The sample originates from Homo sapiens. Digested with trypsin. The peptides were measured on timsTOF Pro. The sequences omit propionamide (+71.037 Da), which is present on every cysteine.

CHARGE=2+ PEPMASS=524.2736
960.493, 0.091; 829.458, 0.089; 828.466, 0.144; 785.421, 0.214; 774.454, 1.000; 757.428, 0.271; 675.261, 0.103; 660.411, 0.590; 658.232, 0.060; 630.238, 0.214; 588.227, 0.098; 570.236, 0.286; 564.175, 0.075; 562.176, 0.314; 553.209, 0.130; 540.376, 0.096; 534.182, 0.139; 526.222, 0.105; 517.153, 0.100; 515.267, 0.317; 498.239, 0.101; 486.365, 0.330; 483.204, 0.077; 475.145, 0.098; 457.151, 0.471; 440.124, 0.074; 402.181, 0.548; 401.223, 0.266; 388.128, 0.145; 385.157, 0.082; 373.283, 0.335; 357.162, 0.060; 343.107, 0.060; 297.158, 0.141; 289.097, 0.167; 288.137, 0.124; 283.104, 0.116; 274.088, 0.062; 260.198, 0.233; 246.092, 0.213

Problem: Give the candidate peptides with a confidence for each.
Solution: (fo)-ACNCLLLK
ID confidence: very likely

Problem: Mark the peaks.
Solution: 246.092 [a2] | 260.198 [y2] | 274.088 [b2] | 288.137 [internal CL] | 289.097 [internal CN] | 373.283 [y3] | 388.128 [b3] | 401.223 [internal CLL] | 402.181 [internal NCL] | 486.365 [y4] | 515.267 [prec-18^2] | 534.182 [a4] | 562.176 [b4] | 658.232 [b5-17] | 660.411 [y5] | 675.261 [b5] | 757.428 [y6-17] | 774.454 [y6]